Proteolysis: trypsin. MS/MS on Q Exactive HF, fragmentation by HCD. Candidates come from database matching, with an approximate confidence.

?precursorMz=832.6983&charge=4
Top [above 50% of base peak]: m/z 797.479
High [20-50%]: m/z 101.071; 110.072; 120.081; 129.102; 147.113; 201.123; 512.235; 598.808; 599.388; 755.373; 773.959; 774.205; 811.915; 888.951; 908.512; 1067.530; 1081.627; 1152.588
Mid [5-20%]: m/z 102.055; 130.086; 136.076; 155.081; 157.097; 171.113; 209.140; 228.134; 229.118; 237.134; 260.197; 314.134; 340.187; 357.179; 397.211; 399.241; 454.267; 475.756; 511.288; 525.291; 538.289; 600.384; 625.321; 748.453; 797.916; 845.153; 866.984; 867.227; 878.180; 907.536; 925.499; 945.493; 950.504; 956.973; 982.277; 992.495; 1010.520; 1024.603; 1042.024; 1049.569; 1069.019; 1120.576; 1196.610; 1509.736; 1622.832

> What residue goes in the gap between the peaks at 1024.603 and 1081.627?
The spacing comes out at 57.024. That corresponds to glycine (G), residue mass 57.021.

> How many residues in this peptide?
Residue count: 30.

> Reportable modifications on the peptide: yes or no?
Modified: yes (oxidation on M10).

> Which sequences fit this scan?
VERIHISDVM[Oxidation]PTDLPGLEDLGVQPTPLELK, 0.99

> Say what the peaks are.
y1+ 147.113
y2+ 260.197
y7+ 797.479
y7++ 399.241
y9+ 1024.603
y10+ 1081.627
b2+ 229.118
b6+ 748.453
b8+ 950.504
b8++ 475.756
b9+ 1049.569
b9++ 525.291
b10+ 1196.610
b10++ 598.808
b13+ 1509.736
b13++ 755.373
b14+ 1622.832
b14++ 811.915
b16++ 888.951
b17++ 945.493
b19++ 1067.530
b21++ 1152.588
y1-H2O+ 129.102
y1-NH3+ 130.086
y8-NH3+ 908.512
y8-H2O++ 454.267
a2+ 201.123
int(PG) 155.081
int(GV) 157.097
int(GL) 171.113
int(VQ) 228.134
int(PTD) 314.134
int(PLE) 340.187
int(PGLE) 397.211
int(PGLED) 512.235
int(PTPLE) 538.289
int(PGLEDL) 625.321
Imm-Q 101.071
Imm-E 102.055
Imm-H 110.072

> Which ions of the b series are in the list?
b2, b6, b8, b9, b10, b13, b14, b16, b17, b19 and b21.